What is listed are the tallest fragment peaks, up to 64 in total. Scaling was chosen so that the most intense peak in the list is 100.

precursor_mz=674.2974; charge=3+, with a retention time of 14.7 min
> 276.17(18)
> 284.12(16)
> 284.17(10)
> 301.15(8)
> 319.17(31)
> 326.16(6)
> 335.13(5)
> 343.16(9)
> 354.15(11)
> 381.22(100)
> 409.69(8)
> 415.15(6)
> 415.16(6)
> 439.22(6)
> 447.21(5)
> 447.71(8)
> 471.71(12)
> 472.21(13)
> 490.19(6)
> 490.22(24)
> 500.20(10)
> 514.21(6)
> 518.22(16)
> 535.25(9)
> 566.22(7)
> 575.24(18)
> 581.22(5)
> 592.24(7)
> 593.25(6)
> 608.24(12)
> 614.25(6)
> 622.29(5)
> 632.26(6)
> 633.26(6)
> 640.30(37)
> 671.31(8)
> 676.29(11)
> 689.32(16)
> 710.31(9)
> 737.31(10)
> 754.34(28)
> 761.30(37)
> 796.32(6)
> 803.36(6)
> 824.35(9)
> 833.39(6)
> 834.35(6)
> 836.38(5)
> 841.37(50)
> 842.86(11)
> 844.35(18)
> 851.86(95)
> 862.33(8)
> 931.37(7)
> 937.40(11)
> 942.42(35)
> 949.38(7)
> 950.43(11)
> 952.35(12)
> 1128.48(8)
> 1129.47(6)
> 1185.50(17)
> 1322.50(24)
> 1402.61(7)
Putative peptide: (carb)-FKPGESFGGETSNSGDPHK (confidence 80%); or FK(carb)PGESFGGETSNSGDPHK (confidence 10%)
Too few site-determining ions to place the modification firmly.
Measured neutral mass: 2019.870 Da
Fragment assignments for the leading candidate: y2 = 284.17, b2 = 319.17, y3 = 381.22, b7-H2O^2 = 409.69, b8^2 = 447.21, y9^2 = 471.71, y9^2+i = 472.21, int PGESF = 518.22, int PGESFG = 575.24, y12^2 = 593.25, y6-H2O = 622.29, y6 = 640.30, b6-H2O = 671.31, b6 = 689.32, y14^2 = 710.31, y7-NH3 = 737.31, y7 = 754.34, y8-NH3 = 824.35, b7 = 836.38, y8 = 841.37, y17-H2O^2 = 842.86, y17^2 = 851.86, y9 = 942.42, b9 = 950.43, y11 = 1128.48, y12 = 1185.50

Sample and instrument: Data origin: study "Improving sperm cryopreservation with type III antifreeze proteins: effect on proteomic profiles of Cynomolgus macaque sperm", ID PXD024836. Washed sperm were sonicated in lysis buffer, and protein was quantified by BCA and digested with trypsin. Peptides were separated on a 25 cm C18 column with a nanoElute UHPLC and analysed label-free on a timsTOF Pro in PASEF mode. Sample details: organism: Macaca fascicularis; material: sperm. Digestion was done with trypsin. Mass spectrometer: timsTOF Pro.